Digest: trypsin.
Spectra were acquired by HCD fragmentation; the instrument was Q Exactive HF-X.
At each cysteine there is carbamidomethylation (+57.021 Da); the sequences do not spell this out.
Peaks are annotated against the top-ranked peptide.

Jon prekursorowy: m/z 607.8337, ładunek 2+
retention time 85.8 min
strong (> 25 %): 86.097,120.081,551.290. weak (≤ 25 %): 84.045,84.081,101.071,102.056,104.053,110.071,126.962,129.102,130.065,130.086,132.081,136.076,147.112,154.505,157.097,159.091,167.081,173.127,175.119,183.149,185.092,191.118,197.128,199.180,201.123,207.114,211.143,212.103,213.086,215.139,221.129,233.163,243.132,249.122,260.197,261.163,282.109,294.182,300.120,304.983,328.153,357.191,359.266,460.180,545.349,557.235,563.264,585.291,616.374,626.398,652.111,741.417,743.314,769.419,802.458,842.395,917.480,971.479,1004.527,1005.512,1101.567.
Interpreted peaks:
| m/z | ion |
|---|---|
| 86.10 | imm. L/I |
| 551.29 | y9^2 |
| 147.11 | y1 |
| 1004.53 | y8 |
| 129.10 | y1-H2O |
| 260.20 | y2 |
| 130.09 | y1-NH3 |
| 84.08 | imm. K-NH3 |
| 183.15 | a2 |
| 917.48 | y7 |
| 185.09 | PS internal |
| 159.09 | imm. W |
| 157.10 | PS-CO internal |
| 802.46 | y6 |
| 1101.57 | y9 |
| 211.14 | b2 |
| 743.31 | PSDWAW internal |
| 460.18 | SDWA internal |
| 300.12 | PSD internal |
| 557.24 | PSDWA internal |
| 616.37 | y5 |
| 357.19 | AWV internal |
| 359.27 | y3 |
| 545.35 | y4 |
| 282.11 | PSD-H2O internal |
| 167.08 | PS-H2O internal |
Top candidate: LPSDWAWVLK
Confidence: 0.99
Mods: none; Formula: C60H87N13O14; Share of listed intensity explained: 58%; Cleavages seen: 9 of 9; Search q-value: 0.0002; Neutral mass: 1213.653 Da